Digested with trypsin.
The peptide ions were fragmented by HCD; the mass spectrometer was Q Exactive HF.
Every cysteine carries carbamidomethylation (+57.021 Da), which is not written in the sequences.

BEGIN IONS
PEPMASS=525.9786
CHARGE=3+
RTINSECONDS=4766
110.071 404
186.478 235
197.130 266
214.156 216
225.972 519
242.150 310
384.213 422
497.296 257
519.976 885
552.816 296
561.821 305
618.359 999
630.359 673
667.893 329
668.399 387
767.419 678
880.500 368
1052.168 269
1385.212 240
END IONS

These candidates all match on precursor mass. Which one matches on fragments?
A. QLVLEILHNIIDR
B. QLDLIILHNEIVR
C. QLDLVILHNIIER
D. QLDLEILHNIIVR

A - QLVLEILHNIIDR.

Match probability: 99%
Fragment ions: {"y_5": 630.359, "y_6": 767.419, "y_6(2+)": 384.213, "y_7": 880.500, "y_8(2+)": 497.296, "y_9(2+)": 561.821, "y_10(2+)": 618.359, "y_11(2+)": 667.893, "b_2": 242.150, "y_9-18(2+)": 552.816, "a_2": 214.156, "precursor-18(3+)": 519.976, "imm(H)": 110.071, "y_11(2+) 13C": 668.399}